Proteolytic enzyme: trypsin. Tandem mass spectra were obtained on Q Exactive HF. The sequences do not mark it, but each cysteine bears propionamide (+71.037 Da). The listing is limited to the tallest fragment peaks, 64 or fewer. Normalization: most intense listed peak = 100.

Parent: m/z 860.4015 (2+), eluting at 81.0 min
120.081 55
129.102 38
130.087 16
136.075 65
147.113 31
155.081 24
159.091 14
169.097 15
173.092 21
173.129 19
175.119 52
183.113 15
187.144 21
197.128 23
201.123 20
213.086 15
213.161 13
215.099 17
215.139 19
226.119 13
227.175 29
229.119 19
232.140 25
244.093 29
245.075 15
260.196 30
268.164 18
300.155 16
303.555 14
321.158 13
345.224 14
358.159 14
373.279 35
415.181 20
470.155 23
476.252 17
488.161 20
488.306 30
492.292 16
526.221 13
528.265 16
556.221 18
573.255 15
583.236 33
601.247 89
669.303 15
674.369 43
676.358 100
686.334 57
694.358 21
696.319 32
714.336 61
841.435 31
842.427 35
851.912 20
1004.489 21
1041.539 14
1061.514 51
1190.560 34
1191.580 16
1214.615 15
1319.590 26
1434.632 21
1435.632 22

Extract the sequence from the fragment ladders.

Neutral mass 1718.788 Da (precursor m/z 860.4015, 2+).

y series read C-terminus first; origin at water plus a proton (19.018):
y1 175.119: +156.101 = R
y2 232.140: +57.021 = G
y3 345.224: +113.084 = L/I
y4 492.292: +147.068 = F
y(n) 694.358: +202.066 = a gap (could be A + M, or D + S, in either order)
y(n) 841.435: +147.077 = F
y(n) 1004.489: +163.054 = Y
y(n) 1061.514: +57.025 = G
y(n) 1190.560: +129.046 = E
y(n) 1319.590: +129.030 = E
y(n) 1434.632: +115.042 = D
Mass difference, last y ion to MH+: 285.16 = a gap (could be V + W, in either order)

The steps fix [285.16 Da]DEEGYF[202.066 Da]FLGR, where a mass stands for residues that they leave open. I and L are not distinguished.

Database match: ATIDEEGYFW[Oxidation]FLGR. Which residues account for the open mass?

285.16: ATI, 285.169 by calculation
202.066: W[Oxidation], 202.074 by calculation
Whole peptide: calculated 1718.794 Da, measured 1718.788.

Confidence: 90%
Fragment annotation: 120.081 -> imm(F); 136.075 -> imm(Y); 155.081 -> b2-H2O; 159.091 -> imm(W); 173.092 -> b2; 175.119 -> y1; 232.140 -> y2; 268.164 -> b3-H2O; 345.224 -> y3; 358.159 -> IDE internal; 492.292 -> y4; 694.358 -> y5; 841.435 -> y6; 1004.489 -> y7; 1061.514 -> y8; 1190.560 -> y9; 1319.590 -> y10; 1434.632 -> y11; 1435.632 -> y11+i